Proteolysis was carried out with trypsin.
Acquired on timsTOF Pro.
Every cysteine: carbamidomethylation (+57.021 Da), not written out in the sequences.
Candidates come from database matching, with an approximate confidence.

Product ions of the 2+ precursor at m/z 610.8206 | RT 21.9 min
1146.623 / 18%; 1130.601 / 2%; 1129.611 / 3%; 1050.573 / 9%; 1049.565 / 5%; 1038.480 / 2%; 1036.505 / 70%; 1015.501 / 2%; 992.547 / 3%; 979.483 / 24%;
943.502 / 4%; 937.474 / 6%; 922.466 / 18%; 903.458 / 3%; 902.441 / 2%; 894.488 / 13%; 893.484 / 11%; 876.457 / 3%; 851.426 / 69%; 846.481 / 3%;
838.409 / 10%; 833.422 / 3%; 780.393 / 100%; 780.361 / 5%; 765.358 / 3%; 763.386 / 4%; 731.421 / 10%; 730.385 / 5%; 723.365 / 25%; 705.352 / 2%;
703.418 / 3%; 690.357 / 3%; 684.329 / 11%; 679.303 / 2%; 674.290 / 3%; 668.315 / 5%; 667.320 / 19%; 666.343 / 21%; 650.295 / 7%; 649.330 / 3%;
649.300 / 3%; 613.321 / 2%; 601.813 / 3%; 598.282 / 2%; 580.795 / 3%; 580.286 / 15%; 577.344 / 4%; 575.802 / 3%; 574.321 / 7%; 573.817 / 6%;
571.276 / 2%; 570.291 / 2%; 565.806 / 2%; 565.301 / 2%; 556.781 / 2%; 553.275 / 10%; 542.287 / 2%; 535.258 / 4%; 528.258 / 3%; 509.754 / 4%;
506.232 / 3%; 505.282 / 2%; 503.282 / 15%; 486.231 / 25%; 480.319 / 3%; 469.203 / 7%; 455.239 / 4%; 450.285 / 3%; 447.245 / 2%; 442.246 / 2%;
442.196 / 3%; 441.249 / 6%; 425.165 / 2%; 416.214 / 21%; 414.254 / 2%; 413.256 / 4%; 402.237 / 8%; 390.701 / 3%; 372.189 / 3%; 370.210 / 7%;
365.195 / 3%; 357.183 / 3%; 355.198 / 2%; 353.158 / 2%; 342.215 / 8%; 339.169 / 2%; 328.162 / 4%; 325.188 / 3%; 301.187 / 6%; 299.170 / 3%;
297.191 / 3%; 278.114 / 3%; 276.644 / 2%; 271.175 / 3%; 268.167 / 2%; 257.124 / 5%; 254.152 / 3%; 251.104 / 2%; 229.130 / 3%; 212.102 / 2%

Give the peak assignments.
301.19 [y3], 402.24 [y4], 503.28 [y5], 666.34 [y6], 723.37 [y7], 780.39 [y8], 390.70 [y8++], 851.43 [y9], 922.47 [y10], 979.48 [y11], 1036.51 [y12], 299.17 [b4], 370.21 [b5], 441.25 [b6], 649.33 [y6-NH3], 705.35 [y7-H2O], 833.42 [y9-H2O], 509.75 [y12-H2O++], 902.44 [b11-H2O], 271.18 [a4], 342.22 [a5], 601.81 [p-H2O++], 257.12 [internal-GGAA], 278.11 [internal-GGY]

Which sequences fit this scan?
1. ALGGAAGGYTTGPK - 0.99

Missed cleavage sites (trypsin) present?
None.

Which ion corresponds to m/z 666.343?
m/z 666.343 = y6; the last 6 residues (YTTGPK), charge 1+.

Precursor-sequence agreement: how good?
From the calculated m/z, 610.8171, an error of +5.7 ppm follows.

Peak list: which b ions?
b4, b5 and b6.